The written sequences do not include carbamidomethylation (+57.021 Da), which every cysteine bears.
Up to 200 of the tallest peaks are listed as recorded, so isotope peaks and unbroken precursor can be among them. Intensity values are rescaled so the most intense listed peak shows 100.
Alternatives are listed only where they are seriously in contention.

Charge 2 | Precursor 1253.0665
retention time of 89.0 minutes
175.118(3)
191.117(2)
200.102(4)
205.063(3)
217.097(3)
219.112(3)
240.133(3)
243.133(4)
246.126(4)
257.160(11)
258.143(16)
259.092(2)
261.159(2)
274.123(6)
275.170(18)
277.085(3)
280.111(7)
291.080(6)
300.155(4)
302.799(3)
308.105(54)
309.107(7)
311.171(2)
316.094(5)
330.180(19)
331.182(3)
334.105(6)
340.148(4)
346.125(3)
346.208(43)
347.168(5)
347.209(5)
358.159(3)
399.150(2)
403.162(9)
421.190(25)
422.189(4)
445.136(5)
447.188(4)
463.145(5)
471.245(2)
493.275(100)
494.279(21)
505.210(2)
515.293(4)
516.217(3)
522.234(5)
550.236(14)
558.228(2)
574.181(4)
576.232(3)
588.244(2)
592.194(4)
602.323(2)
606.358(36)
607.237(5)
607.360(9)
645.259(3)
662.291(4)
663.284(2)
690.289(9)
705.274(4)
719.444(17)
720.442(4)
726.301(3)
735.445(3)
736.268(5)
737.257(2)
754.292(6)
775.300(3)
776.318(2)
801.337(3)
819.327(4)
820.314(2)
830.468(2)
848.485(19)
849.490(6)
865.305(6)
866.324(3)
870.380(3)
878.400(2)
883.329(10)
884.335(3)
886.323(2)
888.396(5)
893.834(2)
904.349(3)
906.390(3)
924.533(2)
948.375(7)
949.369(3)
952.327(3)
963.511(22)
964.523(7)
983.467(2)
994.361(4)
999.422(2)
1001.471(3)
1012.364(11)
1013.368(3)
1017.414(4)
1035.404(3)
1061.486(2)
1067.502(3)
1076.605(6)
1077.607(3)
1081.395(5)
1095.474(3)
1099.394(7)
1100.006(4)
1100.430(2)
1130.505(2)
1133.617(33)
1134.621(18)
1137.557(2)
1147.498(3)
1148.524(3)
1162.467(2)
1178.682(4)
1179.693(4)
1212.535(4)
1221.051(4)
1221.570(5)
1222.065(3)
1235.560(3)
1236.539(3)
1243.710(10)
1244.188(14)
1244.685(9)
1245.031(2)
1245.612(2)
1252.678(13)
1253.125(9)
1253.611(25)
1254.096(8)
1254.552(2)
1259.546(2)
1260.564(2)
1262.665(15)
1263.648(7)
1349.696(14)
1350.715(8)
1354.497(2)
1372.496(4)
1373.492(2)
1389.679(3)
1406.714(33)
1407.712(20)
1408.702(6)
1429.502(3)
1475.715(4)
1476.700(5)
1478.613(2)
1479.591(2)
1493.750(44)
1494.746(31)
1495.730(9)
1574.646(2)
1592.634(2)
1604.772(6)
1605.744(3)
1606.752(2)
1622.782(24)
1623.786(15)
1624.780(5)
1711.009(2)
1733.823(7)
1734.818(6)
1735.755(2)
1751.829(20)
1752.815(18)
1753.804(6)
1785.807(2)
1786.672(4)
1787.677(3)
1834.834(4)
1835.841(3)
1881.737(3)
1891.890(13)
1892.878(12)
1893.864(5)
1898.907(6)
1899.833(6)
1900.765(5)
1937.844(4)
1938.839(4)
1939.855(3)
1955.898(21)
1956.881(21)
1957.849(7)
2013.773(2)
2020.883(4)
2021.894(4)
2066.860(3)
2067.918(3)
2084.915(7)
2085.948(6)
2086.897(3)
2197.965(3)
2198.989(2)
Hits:
- FCLEGM(+15.99)EESGSEGLDELIFAQK (very high, 99%)
Elemental formula: C107H165N25O40S2
Monoisotopic mass: 2504.1087 Da
Mass error: +3.9 ppm
Bonds covered: 18 of 21
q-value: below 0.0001
Protein match: Cytosolic non-specific dipeptidase (Cndp2, Q9D1A2)
Residues: 160-181
Order taken from the database: F1-C2, G5-M6, Q21-K22
Peak labels: {"493.275": "y4", "308.105": "b2", "1493.750": "y14", "346.208": "y3", "606.358": "y5", "1406.714": "y13", "1133.617": "y10", "1494.746": "y14 13C", "421.190": "b3", "1622.782": "y15", "963.511": "y8", "494.279": "y4 13C", "1955.898": "y18", "1751.829": "y16", "1407.712": "y13 13C", "848.485": "y7", "1134.621": "y10 13C", "275.170": "y2", "719.444": "y6", "258.143": "y2-NH3", "1262.665": "y11", "1623.786": "y15 13C", "1349.696": "y12", "550.236": "b4", "1891.890": "y18-CH4SO", "1892.878": "y18-CH4SO 13C", "1012.364": "b8", "257.160": "y2-H2O", "883.329": "b7", "403.162": "internal CLE", "690.289": "b6-CH4SO", "607.360": "y5 13C", "280.111": "a2", "2084.915": "y19", "948.375": "b8-CH4SO", "309.107": "b2 13C", "1099.394": "b9", "1733.823": "y16-H2O", "754.292": "b6", "1076.605": "y9", "1604.772": "y15-H2O", "274.123": "internal CL", "1734.818": "y16-H2O 13C", "334.105": "internal EGM(+15.99)", "849.490": "y7 13C", "316.094": "internal EGM(+15.99)-H2O", "522.234": "a4", "463.145": "internal EGM(+15.99)E", "347.209": "y3 13C", "1624.780": "y15 13C2", "1081.395": "b9-H2O", "347.168": "internal FAQ", "422.189": "b3 13C", "994.361": "b8-H2O", "243.133": "internal LE", "447.188": "internal LEGM(+15.99)", "1372.496": "b12", "819.327": "b7-CH4SO", "1221.051": "prec-CH4SO 2+", "200.102": "internal AQ", "246.126": "internal CL-CO", "300.155": "internal LEG", "1786.672": "b16", "340.148": "internal LDE-H2O", "720.442": "y6 13C", "1389.679": "y13-NH3", "205.063": "internal GM(+15.99)", "219.112": "internal FA", "1605.744": "y15-NH3", "1013.368": "b8 13C", "1077.607": "y9 13C", "1035.404": "b9-CH4SO", "346.125": "internal EES", "358.159": "internal LDE", "884.335": "b7 13C", "1787.677": "b16 13C", "277.085": "internal M(+15.99)E", "2067.918": "y19-NH3", "949.369": "b8-CH4SO 13C", "1881.737": "b17-H2O", "1606.752": "y15-NH3 13C", "1354.497": "b12-H2O", "830.468": "y7-H2O", "261.159": "internal IF", "1478.613": "b14-CH4SO", "1373.492": "b12 13C", "471.245": "internal LDEL", "259.092": "internal EE", "191.117": "internal FA-CO"}

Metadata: The sample comes from Mus musculus. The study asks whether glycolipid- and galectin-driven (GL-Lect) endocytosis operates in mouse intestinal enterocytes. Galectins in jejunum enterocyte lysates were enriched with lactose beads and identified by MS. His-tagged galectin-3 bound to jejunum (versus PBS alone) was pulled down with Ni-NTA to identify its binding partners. Recorded for this sample: strain: C57BL/6; material: jejunum enterocytes. Enzyme: trypsin. The technique used to fragment the peptides was HCD.